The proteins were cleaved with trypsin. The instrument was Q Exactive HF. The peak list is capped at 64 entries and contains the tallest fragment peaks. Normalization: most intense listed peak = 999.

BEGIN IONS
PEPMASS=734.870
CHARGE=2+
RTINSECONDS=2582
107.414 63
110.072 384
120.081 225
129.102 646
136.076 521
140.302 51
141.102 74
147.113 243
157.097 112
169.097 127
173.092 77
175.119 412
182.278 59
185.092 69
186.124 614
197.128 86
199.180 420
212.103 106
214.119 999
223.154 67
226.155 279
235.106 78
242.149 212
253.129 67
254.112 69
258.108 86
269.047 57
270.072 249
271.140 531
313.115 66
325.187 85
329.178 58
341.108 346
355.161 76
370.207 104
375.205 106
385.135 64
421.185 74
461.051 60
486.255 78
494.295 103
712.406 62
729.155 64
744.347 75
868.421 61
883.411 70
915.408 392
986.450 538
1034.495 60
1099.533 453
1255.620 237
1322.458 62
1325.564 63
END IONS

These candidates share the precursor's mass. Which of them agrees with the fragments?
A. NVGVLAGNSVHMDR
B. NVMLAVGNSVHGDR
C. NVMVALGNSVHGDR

A, that is, NVGVLAGNSVHMDR. Per candidate, the matched b and y ions number 10 for A, 3 for B and 3 for C.

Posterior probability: 99%
Marked peaks:
H immonium	110.072
int VG-CO	129.102
int VG	157.097
y1+	175.119
a2+	186.124
b2+	214.119
int LAG	242.149
b3-H2O+	253.129
b3-NH3+	254.112
b3+	271.140
b4+	370.207
y3+	421.185
y6+	744.347
y8+	915.408
y9+	986.450
y10+	1099.533
y12+	1255.620